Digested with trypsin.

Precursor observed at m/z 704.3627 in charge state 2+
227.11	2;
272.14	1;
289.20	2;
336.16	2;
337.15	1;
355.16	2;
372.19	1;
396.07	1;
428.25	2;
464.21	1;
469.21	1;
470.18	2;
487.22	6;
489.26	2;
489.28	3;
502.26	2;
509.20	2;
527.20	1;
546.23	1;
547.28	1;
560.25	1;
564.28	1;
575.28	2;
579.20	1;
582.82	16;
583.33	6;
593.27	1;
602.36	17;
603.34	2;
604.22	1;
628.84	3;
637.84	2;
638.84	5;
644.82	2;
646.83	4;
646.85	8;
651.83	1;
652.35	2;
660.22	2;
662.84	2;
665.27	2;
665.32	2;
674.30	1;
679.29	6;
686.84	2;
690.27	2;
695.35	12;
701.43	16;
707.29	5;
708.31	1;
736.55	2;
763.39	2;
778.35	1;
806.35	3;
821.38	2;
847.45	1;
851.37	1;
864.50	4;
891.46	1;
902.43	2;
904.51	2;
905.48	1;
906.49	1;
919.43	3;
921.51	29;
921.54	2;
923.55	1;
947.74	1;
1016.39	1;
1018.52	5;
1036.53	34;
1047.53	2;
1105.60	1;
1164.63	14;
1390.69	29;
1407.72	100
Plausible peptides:
- DQKDGYVLSLNR (99%)
Error: -3.2 ppm
Measured neutral mass: 1406.711 Da
Residues the ladder does not order: S9-R12
Fragment assignments: [(489.28, "y4"), (602.36, "y5"), (701.43, "y6"), (864.50, "y7"), (921.51, "y8"), (1036.53, "y9"), (1164.63, "y10"), (582.82, "y10²⁺"), (646.85, "y11²⁺"), (372.19, "b3"), (487.22, "b4"), (707.29, "b6"), (806.35, "b7"), (272.14, "y2-NH3"), (847.45, "y7-NH3"), (1018.52, "y9-H2O"), (637.84, "y11-H2O²⁺"), (355.16, "b3-NH3"), (469.21, "b4-H2O"), (470.18, "b4-NH3"), (527.20, "b5-NH3"), (690.27, "b6-NH3"), (902.43, "b8-NH3"), (695.35, "prec-H2O²⁺"), (1407.72, "prec"), (464.21, "int. KDGY")]